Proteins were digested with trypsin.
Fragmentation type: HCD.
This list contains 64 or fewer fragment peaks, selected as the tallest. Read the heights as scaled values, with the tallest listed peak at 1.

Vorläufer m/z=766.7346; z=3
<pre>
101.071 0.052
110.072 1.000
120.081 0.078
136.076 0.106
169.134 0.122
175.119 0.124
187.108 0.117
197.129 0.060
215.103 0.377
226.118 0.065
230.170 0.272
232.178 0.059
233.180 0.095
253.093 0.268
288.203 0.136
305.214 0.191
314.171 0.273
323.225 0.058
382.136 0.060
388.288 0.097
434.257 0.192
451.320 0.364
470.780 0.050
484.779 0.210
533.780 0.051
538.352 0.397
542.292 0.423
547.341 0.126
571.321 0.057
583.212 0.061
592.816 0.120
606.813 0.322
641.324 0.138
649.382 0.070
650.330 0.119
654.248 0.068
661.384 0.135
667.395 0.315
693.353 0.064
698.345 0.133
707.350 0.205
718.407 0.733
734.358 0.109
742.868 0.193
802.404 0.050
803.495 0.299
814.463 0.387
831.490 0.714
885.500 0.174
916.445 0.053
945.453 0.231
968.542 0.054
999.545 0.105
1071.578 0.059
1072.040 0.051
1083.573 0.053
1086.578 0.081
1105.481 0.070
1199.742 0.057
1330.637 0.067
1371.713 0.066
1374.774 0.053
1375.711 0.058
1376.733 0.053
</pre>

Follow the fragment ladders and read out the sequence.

The precursor at m/z 766.7346 with charge 3+ has a neutral mass of 2297.182 Da.

y ladder (C-terminus first), start = water + proton (19.018):
y1 451.320: +432.302 = K(+304.21)
y2 538.352: +87.032 = S
y3 667.395: +129.043 = E
y4 814.463: +147.068 = F
y5 885.500: +71.037 = A
y6 999.545: +114.045 = N
y7 1086.578: +87.033 = S
y9 1330.637: +244.059 = tentatively D + E, order unknown
Last y ion to whole peptide (MH+): 967.55 = an unread stretch

b series (read from the N-terminus; start 1.007, a proton):
b1 434.257: +433.250 = E with the terminal +304.21
b2 547.341: +113.084 = L/I
b3 661.384: +114.043 = N
b4 718.407: +57.023 = G
b5 831.490: +113.083 = L/I
b6 968.542: +137.052 = H
b7 1083.573: +115.031 = D

Given the precursor mass, the b ion at 1083.573 and the y ion at 1086.578 break bonds that are 129.05 apart: E

With a calculated mass of 2297.178 Da, (tmtpro)-EINGIHDESNAFESK(tmtpro) is the matched peptide. The masses do not tell L from I, so that choice is not read from the ladders.

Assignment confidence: confident, 99%
Fragment ions: 110.07 -> Imm-H; 120.08 -> Imm-F; 253.09 -> int HD; 305.21 -> whole tag; 382.14 -> int HDE; 434.26 -> b1; 451.32 -> y1; 484.78 -> b6^2; 533.78 -> b7-NH3^2; 538.35 -> y2; 542.29 -> b7^2; 547.34 -> b2; 606.81 -> b8^2; 641.32 -> b9-H2O^2; 649.38 -> y3-H2O; 650.33 -> b9^2; 661.38 -> b3; 667.40 -> y3; 698.35 -> b10-H2O^2; 707.35 -> b10^2; 718.41 -> b4; 734.36 -> y10^2; 742.87 -> b11^2; 803.50 -> a5; 814.46 -> y4; 831.49 -> b5; 885.50 -> y5; 968.54 -> b6; 999.55 -> y6; 1083.57 -> b7; 1086.58 -> y7; 1330.64 -> y9